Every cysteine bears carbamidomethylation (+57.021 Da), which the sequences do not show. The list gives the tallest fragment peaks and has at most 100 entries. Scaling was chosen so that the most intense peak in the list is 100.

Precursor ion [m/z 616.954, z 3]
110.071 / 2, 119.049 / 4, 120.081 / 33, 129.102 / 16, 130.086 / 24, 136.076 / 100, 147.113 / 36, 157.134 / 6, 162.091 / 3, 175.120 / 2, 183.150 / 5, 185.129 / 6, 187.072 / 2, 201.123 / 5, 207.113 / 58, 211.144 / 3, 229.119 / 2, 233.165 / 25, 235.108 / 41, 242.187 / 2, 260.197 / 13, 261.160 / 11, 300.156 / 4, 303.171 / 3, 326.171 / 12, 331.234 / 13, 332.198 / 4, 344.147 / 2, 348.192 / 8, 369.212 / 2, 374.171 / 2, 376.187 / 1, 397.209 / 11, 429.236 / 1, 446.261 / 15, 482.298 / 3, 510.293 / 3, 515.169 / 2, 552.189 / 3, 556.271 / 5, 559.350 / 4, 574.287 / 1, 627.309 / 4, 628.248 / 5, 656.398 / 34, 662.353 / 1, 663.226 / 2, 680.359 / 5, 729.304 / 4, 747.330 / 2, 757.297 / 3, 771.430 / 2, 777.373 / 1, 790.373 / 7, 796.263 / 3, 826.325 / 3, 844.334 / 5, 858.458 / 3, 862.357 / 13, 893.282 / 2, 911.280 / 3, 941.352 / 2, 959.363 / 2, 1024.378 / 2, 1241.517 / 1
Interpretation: YALFLDDESDPLDALK and an aluminium ion in place of three protons (+23.958 Da), position not fixed by the fragments (prob. 0.90)
Measured neutral mass: 1847.840 Da
Ion assignments: 120.081 is Imm-F, 129.102 is y1-H2O, 130.086 is y1-NH3, 136.076 is Imm-Y, 147.113 is y1, 157.134 is int. AL-CO, 183.150 is int. PL-CO, 185.129 is int. AL, 187.072 is int. DA, 201.123 is int. LD-CO, 207.113 is a2, 211.144 is int. PL, 229.119 is int. LD, 233.165 is int. LF-CO, 235.108 is b2, 242.187 is y2-H2O, 260.197 is y2, 261.160 is int. LF, 300.156 is int. LDA, 326.171 is int. DPL, 331.234 is y3, 332.198 is int. ALF, 348.192 is b3, 397.209 is int. PLDA, 429.236 is y4-NH3, 446.261 is y4, 510.293 is int. PLDAL, 515.169 is int. FLD[+23.9581]D, 559.350 is y5, 656.398 is y6, 747.330 is b6, 771.430 is y7, 858.458 is y8, 862.357 is b7, 1241.517 is y11

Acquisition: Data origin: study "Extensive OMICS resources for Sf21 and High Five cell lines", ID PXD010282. The study's record names Spodoptera frugiperda and Trichoplusia ni. Enzyme: trypsin. Multiply charged fragments may be listed at their singly charged m/z, since the data were charge-deconvoluted.